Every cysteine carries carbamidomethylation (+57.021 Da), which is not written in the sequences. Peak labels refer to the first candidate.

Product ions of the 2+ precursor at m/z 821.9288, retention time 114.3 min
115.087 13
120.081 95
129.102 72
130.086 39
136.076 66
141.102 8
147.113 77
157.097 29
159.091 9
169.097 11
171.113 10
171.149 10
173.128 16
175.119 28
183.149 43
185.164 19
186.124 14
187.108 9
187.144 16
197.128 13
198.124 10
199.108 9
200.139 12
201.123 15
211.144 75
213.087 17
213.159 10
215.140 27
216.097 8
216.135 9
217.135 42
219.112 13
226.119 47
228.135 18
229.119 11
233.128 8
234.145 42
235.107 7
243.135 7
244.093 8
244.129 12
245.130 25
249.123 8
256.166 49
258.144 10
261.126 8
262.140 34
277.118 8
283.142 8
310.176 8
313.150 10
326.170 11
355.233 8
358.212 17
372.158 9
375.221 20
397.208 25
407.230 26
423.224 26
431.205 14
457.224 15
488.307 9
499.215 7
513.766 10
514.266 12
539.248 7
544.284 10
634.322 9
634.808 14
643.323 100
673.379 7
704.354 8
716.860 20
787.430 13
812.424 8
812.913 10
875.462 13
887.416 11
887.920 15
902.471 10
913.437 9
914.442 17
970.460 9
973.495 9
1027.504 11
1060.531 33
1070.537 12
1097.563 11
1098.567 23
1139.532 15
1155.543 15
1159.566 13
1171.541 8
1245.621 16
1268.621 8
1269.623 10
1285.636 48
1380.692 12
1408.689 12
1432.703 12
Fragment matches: 147.113 [y1 +K] | 262.140 [y2 +D] | 375.221 [y3 +L] | 488.307 [y4 +L] | 787.430 [y7 +NAN] | 973.495 [y9 +AD] | 1060.531 [y10 +S] | 1285.636 [y12 +PQ] | 643.323 [y12^2+] | 1432.703 [y13 +F] | 716.860 [y13^2+] | 211.144 [b2 +IP] | 358.212 [b3 +F] | 970.460 [b9] | 1155.543 [b11 +AN] | 1268.621 [b12 +L] | 129.102 [y1-18] | 130.086 [y1-17] | 244.129 [y2-18] | 634.322 [y12-18^2+] | 634.808 [y12-17^2+] | 183.149 [a2] | 812.913 [prec-18^2+] | 313.150 [int. PQS] | 499.215 [int. PQSAD] | 120.081 [immonium F] | 1269.623 [b12 M+1]
Putative peptide: IPFPQSADNANLLDK, probability 0.99
Mods: none | Molecular formula: C73H115N19O24 | Explained intensity: 42% | Cleavages seen: 10 of 14 | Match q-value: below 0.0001 | From protein: Dynein heavy chain 7, axonemal (CELE_W05H9.2, Q23178) | Taxon: Caenorhabditis elegans | Precursor neutral mass: 1641.843 Da | Residues whose order the peaks leave open: I1-P2, P4-Q5, A7-D8, A10-N11

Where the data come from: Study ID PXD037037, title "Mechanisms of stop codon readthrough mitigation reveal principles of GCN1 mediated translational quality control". The study covers Caenorhabditis elegans and Homo sapiens. The proteins were cleaved with trypsin. Instrument: Q Exactive HF (fragmentation by HCD).